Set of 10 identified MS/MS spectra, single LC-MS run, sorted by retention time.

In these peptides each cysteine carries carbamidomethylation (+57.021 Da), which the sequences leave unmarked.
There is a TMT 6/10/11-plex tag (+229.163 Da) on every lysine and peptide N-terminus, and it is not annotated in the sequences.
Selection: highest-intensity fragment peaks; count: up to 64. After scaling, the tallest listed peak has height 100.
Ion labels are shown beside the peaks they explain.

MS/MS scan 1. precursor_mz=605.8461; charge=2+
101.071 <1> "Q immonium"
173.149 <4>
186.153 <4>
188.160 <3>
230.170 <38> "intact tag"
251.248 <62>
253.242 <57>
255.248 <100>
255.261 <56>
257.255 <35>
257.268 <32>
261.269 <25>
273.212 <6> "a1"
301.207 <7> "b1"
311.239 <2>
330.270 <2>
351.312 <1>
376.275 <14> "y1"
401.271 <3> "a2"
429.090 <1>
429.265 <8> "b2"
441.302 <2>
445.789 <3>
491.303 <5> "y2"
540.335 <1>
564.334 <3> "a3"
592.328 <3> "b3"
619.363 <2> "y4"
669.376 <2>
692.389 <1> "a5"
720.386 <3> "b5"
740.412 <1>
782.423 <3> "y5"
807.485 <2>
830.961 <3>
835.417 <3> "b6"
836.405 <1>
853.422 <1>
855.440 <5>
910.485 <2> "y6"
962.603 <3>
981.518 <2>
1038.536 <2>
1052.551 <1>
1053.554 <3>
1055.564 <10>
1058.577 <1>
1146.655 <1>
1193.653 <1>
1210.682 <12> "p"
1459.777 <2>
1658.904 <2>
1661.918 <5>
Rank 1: AQYAGDK
Probability: 90%
Could also be: none
Modified residues: only the fixed ones
Calculated mass: 1209.6759 Da
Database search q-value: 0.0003

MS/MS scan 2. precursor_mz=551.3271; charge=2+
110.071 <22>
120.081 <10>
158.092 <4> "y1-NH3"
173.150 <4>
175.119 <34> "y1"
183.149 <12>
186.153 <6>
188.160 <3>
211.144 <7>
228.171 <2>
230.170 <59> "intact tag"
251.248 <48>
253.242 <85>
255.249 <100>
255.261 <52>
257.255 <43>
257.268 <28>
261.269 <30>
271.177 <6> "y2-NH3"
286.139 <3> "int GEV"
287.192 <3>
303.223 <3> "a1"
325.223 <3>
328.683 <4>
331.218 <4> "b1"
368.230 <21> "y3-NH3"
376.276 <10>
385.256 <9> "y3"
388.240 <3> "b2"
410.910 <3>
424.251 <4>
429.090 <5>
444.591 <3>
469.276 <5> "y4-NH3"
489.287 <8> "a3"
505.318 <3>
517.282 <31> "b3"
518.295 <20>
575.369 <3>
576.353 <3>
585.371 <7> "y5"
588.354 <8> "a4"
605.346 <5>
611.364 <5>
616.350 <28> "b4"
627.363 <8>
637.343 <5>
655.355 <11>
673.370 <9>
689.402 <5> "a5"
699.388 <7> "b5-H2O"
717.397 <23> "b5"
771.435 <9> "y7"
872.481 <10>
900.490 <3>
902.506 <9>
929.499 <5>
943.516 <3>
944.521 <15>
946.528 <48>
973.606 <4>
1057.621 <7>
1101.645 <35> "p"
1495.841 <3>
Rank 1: TGEVTPIR
Probability: 99%
Could also be: none
Modified residues: only the fixed ones
Calculated mass: 1100.6393 Da
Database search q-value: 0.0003

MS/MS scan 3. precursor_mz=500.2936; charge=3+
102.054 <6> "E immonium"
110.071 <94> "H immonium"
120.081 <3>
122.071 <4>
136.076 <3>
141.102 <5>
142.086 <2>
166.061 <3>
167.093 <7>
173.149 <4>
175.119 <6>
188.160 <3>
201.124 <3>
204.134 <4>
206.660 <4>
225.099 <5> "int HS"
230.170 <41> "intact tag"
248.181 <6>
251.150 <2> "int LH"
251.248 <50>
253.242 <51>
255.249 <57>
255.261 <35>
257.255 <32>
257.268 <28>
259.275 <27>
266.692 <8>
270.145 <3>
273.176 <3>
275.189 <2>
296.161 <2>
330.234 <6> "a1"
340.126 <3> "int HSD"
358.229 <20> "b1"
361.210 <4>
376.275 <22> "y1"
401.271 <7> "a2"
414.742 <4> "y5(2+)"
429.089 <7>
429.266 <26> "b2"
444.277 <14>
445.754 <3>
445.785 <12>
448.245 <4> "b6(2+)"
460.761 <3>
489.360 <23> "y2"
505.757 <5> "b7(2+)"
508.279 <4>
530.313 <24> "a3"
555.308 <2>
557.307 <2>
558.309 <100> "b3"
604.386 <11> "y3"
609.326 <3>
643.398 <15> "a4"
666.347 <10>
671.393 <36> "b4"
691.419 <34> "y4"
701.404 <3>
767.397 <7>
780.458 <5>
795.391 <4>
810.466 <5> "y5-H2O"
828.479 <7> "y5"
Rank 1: QAELHSDLK
Probability: 99%
Could also be: none
Modified residues: only the fixed ones
Calculated mass: 1497.8557 Da
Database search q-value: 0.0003

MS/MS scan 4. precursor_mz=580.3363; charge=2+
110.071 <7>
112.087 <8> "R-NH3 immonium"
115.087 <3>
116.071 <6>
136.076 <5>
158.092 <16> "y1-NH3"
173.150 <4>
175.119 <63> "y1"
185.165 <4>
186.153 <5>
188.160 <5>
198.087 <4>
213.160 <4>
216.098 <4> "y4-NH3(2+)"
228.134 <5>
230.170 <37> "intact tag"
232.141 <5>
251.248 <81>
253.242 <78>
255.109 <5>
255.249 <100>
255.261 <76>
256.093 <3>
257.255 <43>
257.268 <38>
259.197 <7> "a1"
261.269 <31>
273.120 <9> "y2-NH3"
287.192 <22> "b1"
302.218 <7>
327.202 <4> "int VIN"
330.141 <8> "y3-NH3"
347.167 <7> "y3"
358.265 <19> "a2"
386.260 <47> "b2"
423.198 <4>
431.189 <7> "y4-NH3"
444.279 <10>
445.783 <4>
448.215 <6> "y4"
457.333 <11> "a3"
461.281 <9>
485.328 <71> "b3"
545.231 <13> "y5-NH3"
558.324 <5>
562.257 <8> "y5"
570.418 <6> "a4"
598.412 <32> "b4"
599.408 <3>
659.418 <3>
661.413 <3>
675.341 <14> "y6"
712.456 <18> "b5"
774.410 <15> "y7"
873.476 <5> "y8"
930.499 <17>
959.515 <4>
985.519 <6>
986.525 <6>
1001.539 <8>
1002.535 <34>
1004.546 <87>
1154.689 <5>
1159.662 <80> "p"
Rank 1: GVVINTGDR
Probability: 99%
Could also be: none
Modified residues: only the fixed ones
Calculated mass: 1158.6560 Da
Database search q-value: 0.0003

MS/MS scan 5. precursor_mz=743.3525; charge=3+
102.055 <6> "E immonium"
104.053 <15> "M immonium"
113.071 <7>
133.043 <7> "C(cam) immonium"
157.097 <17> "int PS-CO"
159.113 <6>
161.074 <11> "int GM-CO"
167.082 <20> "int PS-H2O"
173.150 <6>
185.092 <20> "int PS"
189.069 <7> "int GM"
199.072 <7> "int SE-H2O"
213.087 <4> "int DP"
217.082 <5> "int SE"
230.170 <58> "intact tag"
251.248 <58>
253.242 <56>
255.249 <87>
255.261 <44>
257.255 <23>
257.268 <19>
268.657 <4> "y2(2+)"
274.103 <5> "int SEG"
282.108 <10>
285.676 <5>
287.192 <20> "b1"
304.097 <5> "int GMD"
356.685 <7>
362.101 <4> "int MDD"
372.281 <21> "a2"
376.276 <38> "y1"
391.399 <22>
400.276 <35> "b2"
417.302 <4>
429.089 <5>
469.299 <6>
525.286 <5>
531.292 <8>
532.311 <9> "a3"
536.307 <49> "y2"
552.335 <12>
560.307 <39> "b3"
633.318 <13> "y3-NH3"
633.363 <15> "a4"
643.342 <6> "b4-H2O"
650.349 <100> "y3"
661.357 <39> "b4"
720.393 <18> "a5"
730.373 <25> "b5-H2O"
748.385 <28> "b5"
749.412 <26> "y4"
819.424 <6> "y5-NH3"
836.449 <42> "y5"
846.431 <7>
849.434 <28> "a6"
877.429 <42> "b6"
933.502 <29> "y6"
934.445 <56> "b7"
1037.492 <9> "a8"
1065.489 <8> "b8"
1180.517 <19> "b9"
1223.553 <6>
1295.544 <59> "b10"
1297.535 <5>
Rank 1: GICTSEGMDDPSVNCK
Probability: 99%
Could also be: none
Modified residues: only the fixed ones
Calculated mass: 2227.0325 Da
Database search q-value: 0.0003

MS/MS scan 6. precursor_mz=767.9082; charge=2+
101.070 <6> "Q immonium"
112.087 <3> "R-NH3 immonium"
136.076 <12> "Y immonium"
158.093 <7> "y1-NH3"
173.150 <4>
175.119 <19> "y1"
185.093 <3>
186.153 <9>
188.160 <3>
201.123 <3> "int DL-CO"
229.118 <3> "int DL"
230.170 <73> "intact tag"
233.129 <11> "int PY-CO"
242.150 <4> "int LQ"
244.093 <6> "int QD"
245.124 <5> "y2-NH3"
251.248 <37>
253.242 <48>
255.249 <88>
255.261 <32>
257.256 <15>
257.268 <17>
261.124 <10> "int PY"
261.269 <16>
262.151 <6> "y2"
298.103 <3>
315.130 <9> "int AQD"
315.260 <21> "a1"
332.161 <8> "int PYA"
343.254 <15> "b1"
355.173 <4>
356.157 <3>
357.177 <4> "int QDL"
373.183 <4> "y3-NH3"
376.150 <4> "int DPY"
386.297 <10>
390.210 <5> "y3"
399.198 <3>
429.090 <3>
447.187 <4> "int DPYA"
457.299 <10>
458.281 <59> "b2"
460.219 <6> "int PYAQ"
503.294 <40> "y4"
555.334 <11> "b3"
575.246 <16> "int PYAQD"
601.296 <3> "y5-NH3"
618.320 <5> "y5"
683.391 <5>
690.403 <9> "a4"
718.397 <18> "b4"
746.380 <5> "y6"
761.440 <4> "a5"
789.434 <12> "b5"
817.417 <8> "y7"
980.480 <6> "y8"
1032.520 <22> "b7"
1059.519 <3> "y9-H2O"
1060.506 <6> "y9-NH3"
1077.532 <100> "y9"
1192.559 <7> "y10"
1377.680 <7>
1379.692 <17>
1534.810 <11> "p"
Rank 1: LDPYAQDLQSR
Probability: 99%
Could also be: none
Modified residues: only the fixed ones
Calculated mass: 1533.7990 Da
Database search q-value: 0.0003

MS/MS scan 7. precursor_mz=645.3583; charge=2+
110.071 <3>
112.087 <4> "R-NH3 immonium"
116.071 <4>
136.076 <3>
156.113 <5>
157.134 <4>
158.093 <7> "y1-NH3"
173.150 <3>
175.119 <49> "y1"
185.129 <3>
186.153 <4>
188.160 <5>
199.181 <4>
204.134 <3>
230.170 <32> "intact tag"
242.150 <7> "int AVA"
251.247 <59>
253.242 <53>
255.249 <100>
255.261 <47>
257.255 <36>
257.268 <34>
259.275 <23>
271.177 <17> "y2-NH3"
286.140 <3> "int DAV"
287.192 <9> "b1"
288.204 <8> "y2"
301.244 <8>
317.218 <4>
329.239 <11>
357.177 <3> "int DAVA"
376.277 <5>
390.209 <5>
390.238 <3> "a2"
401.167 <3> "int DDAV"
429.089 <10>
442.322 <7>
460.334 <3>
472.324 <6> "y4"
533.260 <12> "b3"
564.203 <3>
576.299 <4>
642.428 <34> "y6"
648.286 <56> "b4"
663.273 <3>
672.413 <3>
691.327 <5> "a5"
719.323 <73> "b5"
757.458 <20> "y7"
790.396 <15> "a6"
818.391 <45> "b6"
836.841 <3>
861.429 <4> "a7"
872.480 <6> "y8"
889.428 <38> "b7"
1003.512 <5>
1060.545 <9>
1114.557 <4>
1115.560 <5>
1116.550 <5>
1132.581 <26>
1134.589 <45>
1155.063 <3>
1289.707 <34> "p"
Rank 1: GMDDAVAIIR
Probability: 99%
Could also be: none
Modified residues: only the fixed ones
Calculated mass: 1288.7012 Da
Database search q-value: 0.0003

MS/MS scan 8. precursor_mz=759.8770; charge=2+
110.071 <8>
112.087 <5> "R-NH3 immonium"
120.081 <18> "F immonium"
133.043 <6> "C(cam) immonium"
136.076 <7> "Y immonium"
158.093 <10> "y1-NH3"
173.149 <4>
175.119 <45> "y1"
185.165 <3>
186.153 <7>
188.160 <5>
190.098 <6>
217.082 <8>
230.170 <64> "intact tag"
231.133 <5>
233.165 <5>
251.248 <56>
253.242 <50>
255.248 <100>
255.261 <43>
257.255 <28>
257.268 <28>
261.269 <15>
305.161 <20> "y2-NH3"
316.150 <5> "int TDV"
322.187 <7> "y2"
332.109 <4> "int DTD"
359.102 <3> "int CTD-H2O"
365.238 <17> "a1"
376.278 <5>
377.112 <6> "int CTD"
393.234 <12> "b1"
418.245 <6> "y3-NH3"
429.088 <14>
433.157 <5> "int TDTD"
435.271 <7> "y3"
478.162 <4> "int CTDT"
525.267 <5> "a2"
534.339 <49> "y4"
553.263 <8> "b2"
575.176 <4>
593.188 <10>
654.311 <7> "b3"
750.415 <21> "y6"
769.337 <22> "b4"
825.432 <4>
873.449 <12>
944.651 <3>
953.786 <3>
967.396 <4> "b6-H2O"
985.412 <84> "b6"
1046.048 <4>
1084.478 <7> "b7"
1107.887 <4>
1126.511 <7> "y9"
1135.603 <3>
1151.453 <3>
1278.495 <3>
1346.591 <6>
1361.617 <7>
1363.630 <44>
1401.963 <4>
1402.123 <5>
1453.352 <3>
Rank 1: YCTDTDVLFR
Probability: 99%
Could also be: none
Modified residues: only the fixed ones
Calculated mass: 1517.7387 Da
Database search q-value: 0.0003

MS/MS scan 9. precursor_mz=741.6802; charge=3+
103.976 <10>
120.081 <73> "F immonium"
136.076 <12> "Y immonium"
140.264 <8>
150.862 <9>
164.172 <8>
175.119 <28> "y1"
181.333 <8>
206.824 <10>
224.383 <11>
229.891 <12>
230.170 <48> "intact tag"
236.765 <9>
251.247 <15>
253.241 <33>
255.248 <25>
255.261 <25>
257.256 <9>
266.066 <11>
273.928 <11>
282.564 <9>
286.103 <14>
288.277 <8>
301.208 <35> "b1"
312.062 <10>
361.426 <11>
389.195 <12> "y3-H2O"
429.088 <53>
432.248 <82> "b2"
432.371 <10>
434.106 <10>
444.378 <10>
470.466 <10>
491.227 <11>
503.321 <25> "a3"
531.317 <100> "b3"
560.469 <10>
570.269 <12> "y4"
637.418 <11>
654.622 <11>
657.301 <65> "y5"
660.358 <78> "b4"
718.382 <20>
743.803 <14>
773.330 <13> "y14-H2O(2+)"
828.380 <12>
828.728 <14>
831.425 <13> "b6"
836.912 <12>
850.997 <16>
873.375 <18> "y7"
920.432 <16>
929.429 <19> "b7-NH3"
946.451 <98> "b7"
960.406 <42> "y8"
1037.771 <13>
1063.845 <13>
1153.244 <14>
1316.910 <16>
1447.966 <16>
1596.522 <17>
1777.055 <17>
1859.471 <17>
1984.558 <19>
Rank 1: AMVEGNDFGLSTDSYTMR
Probability: 99%
Could also be: none
Modified residues: only the fixed ones
Calculated mass: 2222.0187 Da
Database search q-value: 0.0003

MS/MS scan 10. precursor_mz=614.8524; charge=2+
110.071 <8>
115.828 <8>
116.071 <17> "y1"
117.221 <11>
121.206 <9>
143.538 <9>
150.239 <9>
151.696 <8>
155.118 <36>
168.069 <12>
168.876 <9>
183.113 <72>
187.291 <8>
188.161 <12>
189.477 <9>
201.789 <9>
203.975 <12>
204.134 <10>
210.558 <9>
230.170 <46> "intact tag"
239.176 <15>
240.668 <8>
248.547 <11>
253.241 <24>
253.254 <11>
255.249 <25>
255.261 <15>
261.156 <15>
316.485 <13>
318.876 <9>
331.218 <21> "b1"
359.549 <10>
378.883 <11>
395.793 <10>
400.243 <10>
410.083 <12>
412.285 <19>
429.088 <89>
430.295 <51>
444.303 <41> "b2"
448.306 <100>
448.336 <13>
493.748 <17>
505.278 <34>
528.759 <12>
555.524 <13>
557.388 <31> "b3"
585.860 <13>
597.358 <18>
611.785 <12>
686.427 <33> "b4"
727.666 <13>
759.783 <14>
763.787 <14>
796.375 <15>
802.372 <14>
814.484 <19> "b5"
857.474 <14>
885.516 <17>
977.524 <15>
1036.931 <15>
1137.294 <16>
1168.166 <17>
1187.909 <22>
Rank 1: TLLEQLDAP
Probability: 90%
Could also be: none
Modified residues: only the fixed ones
Calculated mass: 1227.6914 Da
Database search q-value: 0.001

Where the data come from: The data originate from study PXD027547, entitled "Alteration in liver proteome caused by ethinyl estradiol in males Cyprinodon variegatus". The biological source of the sample is Cyprinodon variegatus. The protein sample was treated with trypsin for digestion. Note that the instrument was LTQ Orbitrap Elite.